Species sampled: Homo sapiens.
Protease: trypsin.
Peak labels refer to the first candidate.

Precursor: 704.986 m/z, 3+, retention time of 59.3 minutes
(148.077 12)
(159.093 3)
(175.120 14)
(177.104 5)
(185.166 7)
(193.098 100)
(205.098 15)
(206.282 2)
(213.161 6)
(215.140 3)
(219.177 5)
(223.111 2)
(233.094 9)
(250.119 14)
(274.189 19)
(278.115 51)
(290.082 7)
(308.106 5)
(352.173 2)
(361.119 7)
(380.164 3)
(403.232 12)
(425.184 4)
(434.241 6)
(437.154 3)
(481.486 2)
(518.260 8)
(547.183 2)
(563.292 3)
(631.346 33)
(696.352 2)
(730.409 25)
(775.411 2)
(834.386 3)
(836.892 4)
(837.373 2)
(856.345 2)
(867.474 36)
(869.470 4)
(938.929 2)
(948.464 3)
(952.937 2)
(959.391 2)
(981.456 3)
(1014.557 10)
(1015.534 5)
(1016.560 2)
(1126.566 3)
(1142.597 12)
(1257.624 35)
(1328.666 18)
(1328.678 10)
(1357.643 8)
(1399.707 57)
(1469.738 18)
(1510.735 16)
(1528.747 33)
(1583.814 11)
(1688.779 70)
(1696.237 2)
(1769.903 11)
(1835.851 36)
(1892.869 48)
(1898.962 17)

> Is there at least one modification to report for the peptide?
Yes, it has carbamidomethylation on the N-terminus and carbamidomethylation on C4.

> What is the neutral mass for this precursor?
Neutral mass: 2111.936 Da; formula: (m/z − 1.00728) × 3.

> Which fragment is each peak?
  175.120 y1
  274.189 y2
  403.232 y3
  518.260 y4
  631.346 y5
  730.409 y6
  867.474 y7
  434.241 y7^2
  1142.597 y9
  1257.624 y10
  1328.666 y11
  1399.707 y12
  1528.747 y13
  1688.779 y14
  1835.851 y15
  1892.869 y16
  278.115 b2
  425.184 b3
  563.292 y9-17^2
  1510.735 y13-18
  193.098 a1
  250.119 a2
  177.104 int(GF-28)
  185.166 int(VL-28)
  205.098 int(GF)
  213.161 int(VL)
  290.082 int(C(+57.02)E)
  308.106 int(FC(+57.02))
  361.119 int(C(+57.02)EA)
  437.154 int(FC(+57.02)E)

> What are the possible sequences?
1. (+57.02)-YGFC(+57.02)EAADQFHVLDEVR, 85%